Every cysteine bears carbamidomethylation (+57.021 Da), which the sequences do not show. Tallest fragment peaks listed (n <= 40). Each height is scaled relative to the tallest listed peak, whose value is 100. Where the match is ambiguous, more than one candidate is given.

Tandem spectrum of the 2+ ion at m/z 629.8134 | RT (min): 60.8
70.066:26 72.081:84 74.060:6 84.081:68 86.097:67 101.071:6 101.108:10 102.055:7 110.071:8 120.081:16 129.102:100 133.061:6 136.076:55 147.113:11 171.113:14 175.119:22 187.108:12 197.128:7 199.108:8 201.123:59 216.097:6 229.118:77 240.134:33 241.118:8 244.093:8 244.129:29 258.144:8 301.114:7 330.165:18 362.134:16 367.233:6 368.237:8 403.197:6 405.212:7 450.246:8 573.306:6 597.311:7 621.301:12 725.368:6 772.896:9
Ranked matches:
1. KEFEQFFQR, probability 99%
Modifications: none | Chemical formula: C59H83N15O16 | Theoretical neutral mass: 1257.6142 Da | Precursor error: -1.6 ppm | Intensity explained: 25% | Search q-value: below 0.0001 | From protein: Phosphoribosylformylglycinamidine synthase (CNAG_04192, J9VWG3)
Explained peaks: 175.12 -> y1 | 450.25 -> y3 | 597.31 -> y4 | 725.37 -> y5 | 258.14 -> b2 | 405.21 -> b3 | 240.13 -> b2-H2O | 241.12 -> b2-NH3 | 101.11 -> a1 | 621.30 -> p-NH3++ | 84.08 -> imm K-NH3 | 101.07 -> imm Q | 102.06 -> imm E | 120.08 -> imm F

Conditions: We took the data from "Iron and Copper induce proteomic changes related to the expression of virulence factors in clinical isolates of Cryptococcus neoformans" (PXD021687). Taxon: Cryptococcus neoformans VNI. Sample details: strain: clinical isolate 2807 (VNI); material: cytoplasmic protein extract of yeast cells; medium: minimal medium. Enzymatic digestion was performed using trypsin. Run on Q Exactive HF.